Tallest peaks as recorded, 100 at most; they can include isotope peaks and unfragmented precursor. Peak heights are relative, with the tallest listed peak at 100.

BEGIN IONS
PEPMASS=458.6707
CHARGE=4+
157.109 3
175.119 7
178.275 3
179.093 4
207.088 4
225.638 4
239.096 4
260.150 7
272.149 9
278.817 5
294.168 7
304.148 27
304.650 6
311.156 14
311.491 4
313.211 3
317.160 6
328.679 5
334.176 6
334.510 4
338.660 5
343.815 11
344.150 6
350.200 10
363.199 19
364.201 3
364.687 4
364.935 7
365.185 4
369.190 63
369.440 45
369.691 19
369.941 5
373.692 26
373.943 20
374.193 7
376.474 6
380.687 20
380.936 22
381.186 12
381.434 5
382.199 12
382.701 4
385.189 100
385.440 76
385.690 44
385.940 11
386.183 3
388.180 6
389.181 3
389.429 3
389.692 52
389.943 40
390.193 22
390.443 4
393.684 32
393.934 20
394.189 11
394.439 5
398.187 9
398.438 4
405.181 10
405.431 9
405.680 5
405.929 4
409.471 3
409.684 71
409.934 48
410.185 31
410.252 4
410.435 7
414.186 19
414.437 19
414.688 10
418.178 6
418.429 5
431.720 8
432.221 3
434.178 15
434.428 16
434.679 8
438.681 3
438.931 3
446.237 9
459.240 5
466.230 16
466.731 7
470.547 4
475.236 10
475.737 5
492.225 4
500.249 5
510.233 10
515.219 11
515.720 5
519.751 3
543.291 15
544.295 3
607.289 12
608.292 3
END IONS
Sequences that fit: none found
Observed mass: 1830.654 Da

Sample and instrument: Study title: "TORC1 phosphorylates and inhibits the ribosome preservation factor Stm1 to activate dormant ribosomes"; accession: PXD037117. The study's record names Saccharomyces cerevisiae and Homo sapiens. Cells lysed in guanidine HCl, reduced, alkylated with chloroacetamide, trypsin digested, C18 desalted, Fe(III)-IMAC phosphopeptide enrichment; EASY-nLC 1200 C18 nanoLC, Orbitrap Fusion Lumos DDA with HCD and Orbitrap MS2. Sample conditions: extract: phosphopeptides (Fe(III)-IMAC enrichment). Spectra were acquired on Orbitrap Fusion Lumos.